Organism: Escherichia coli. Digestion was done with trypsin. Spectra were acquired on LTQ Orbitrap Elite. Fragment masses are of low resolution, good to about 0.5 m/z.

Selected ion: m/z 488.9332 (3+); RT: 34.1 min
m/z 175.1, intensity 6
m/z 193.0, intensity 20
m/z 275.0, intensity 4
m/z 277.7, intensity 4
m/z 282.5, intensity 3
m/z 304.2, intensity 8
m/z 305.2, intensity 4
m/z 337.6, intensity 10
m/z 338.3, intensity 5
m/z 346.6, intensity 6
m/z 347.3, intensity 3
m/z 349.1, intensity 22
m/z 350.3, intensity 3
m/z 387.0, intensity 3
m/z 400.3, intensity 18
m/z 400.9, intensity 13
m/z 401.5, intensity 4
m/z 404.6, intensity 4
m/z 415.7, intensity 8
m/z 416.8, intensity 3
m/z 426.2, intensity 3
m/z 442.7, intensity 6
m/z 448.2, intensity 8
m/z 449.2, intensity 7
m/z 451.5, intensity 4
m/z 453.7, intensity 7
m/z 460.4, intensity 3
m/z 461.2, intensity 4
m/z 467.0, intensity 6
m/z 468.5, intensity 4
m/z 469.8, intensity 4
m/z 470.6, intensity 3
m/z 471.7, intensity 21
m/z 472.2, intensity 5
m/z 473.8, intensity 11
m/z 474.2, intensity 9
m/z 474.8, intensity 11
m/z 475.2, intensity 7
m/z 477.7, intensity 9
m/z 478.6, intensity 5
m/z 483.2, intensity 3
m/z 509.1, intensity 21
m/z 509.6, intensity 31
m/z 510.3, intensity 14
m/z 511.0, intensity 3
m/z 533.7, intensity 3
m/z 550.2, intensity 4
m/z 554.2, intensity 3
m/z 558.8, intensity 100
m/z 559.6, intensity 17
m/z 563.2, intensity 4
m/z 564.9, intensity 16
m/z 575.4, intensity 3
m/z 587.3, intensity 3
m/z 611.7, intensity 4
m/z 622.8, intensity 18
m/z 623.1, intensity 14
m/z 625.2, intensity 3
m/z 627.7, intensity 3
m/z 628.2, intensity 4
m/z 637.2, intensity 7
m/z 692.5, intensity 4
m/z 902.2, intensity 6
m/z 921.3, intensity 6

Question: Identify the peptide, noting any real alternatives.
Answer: (cam)-YKVPLDEYPKR [85%]

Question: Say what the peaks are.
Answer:
ion	m/z
y9++	558.8
y8++	509.6
b2+	349.1
a1+	193.0
y10++	622.8
y3+	400.3
b3+	448.2
y5++	346.6
y5+	692.5
y4+	563.2

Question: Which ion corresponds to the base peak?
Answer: m/z 558.8 is identified as y9++, representing the last 9 residues (VPLDEYPKR), charge 2+.

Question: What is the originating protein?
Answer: Alpha-galactosidase (melA, P06720), residues 288 to 298.

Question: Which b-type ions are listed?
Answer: b2 and b3.

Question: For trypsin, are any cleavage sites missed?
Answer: The enzyme failed to cut after K2 and K10, giving a count of 2.